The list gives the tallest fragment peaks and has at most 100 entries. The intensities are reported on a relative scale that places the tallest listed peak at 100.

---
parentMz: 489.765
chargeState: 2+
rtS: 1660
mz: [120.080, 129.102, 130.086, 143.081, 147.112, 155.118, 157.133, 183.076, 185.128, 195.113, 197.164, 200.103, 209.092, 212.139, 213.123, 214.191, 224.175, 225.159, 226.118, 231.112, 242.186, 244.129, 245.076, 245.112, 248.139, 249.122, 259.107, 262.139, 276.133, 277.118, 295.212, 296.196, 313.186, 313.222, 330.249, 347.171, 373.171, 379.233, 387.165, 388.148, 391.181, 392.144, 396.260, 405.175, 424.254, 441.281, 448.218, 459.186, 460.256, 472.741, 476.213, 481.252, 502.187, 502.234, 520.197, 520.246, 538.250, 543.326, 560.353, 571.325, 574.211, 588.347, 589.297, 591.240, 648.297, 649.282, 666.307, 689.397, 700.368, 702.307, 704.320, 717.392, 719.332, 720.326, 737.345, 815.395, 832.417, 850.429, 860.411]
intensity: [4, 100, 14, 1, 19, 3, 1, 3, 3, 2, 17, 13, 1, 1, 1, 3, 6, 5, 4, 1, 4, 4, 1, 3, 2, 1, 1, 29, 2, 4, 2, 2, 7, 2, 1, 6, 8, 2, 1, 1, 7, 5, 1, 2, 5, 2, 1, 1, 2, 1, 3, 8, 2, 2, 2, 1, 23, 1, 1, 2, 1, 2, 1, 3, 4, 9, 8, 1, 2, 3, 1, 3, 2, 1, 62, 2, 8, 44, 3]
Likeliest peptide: KLAQFEDK (confidence 0.99)
Molecular formula: C44H71N11O14 | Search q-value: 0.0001 | Source protein: Uncharacterized protein (AXG93_163s1270, A0A176VCA7) | Residues: 1118-1125 | Species: Marchantia polymorpha | Order not shown by the fragments: none
Identified fragments: immonium F at 120.080; y1-H2O at 129.102; y1-NH3 at 130.086; y1 at 147.112; internal LA-CO at 157.133; internal LA at 185.128; internal AQ at 200.103; b4-H2O²⁺ at 212.139; a2 at 214.191; b2-H2O at 224.175; b2-NH3 at 225.159; b2 at 242.186; y2-H2O at 244.129; internal ED at 245.076; y2-NH3 at 245.112; internal QF-CO at 248.139; internal FE-CO at 249.122; internal FE-H2O at 259.107; y2 at 262.139; internal QF at 276.133; internal FE at 277.118; b3-H2O at 295.212; b3-NH3 at 296.196; internal LAQ at 313.186; b3 at 313.222; internal AQF at 347.171; y3-H2O at 373.171; internal QFE-H2O at 387.165; y3 at 391.181; internal FED at 392.144; internal QFE at 405.175; b4-NH3 at 424.254; b4 at 441.281; internal LAQF at 460.256; internal AQFE at 476.213; p-NH3²⁺ at 481.252; y4 at 538.250; a5 at 560.353; b5-NH3 at 571.325; b5 at 588.347; y5-H2O at 648.297; y5-NH3 at 649.282; y5 at 666.307; a6 at 689.397; b6-NH3 at 700.368; b6 at 717.392; y6-H2O at 719.332; y6 at 737.345; b7-NH3 at 815.395; b7 at 832.417; y7 at 850.429

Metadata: The biological source of the sample is Marchantia polymorpha. The proteins had been digested by trypsin. Precursors were fragmented using HCD; instrument: Orbitrap Exploris 480.